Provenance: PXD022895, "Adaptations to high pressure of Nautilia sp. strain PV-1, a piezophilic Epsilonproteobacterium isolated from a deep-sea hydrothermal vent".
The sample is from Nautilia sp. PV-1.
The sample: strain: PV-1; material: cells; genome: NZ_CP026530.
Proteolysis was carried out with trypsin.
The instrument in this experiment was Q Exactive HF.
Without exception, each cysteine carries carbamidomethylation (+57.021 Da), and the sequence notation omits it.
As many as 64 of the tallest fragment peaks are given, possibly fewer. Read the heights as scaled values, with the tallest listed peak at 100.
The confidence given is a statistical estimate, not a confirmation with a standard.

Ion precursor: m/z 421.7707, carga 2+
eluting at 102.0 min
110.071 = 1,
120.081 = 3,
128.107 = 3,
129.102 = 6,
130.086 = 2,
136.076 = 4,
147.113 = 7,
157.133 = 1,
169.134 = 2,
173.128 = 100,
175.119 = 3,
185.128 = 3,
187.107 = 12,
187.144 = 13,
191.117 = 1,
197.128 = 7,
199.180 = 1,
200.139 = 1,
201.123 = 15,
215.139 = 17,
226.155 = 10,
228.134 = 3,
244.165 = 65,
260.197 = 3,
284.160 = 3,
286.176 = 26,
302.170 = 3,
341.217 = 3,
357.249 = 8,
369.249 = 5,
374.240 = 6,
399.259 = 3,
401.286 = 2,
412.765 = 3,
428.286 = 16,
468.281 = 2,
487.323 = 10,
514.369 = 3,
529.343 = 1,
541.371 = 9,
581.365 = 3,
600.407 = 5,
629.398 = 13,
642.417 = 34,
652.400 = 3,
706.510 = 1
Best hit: SLTIALPK (99%)
Mods: none; Molecular formula: C39H71N9O11; Mass error: -0.5 ppm; Intensity explained: 81%; Backbone bonds with an ion: 6 of 7; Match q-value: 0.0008; Source protein: ATP phosphoribosyltransferase (hisG, B9L8T1); Location: 2-9; Observed mass: 841.527 Da; Order not shown by the fragments: S1-L2
Identified fragments: 173.128 a2; 244.165 y2; 642.417 y6; 286.176 int. TIA; 215.139 int. LT; 428.286 y4; 201.123 b2; 187.144 int. LT-CO; 226.155 y2-H2O; 541.371 y5; 357.249 y3; 147.113 y1; 197.128 int. LT-H2O; 129.102 y1-H2O; 369.249 y7-H2O²⁺; 399.259 int. LTIA; 302.170 b3; 412.765 prec-H2O²⁺; 284.160 b3-H2O; 581.365 b6-H2O; 185.128 int. IA; 130.086 y1-NH3; 468.281 b5-H2O; 157.133 int. IA-CO